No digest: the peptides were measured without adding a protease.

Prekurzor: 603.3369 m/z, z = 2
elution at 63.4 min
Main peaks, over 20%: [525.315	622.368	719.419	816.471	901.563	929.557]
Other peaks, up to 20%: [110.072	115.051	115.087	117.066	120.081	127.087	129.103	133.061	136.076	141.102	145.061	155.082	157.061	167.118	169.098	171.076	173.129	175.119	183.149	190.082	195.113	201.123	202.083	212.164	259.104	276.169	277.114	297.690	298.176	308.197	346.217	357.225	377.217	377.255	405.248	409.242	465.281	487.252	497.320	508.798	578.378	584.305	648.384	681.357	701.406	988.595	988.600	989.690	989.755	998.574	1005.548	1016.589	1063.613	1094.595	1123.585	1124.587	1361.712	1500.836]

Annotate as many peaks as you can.
ion	m/z
y(2) +GG	133.061
y(3) +G	190.082
y(4) +S	277.114
y(6) +PI	487.252
y(7) +P	584.305
y(8) +P	681.357
y(11) +RPA	1005.548
b(2) +SL	201.123
b(3) +R	357.225
b(5) +PA	525.315
b(6) +P	622.368
b(7) +P	719.419
b(8) +P	816.471
b(9) +I	929.557
b(9)²⁺	465.281
b(10) +S	1016.589
b(10)²⁺	508.798
y(2)-H2O	115.051
y(4)-H2O	259.104
b(7)-H2O	701.406
b(10)-H2O	998.574
a(2)	173.129
a(5)	497.320
a(9)	901.563
a(10)	988.595
internal SG-CO	117.066
internal PA-CO	141.102
internal SG	145.061
internal PP-CO	167.118
internal PA	169.098
internal PP	195.113
internal SGG	202.083
internal PIS	298.176
internal PPI	308.197
internal PPPI	405.248

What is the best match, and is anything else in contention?
SLRPAPPPISGGG (confidence 99%)

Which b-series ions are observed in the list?
b2, b3, b5, b6, b7, b8, b9 and b10.